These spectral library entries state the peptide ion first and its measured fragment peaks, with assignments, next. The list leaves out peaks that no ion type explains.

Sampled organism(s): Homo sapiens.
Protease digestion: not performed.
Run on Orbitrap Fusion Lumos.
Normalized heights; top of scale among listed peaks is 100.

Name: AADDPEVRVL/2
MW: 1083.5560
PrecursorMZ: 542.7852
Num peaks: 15
102.055 8 Imm-E
115.087 11 a2
132.102 9 y1
143.082 15 b2
258.109 9 b3
302.099 5 internal-ADD
373.136 8 b4
387.272 5 y3
486.341 8 y4
534.279 3 p-NH3(2+)
615.384 5 y5
712.438 100 y6
827.465 11 y7
942.492 30 y8
1013.532 5 y9
Reliability: 0.99

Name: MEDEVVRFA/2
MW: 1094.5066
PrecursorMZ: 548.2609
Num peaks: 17
102.055 5 Imm-E
104.053 10 Imm-M
120.081 20 Imm-F
217.083 5 internal-ED-CO
233.096 24 a2
245.078 6 internal-ED
261.091 15 b2
376.119 6 b3
393.226 8 y3
492.295 19 y4
505.163 5 b4
591.364 19 y5
720.408 17 y6
835.435 100 y7
859.402 4 b7
946.467 7 y8-H2O
964.478 46 y8
Reliability: 0.99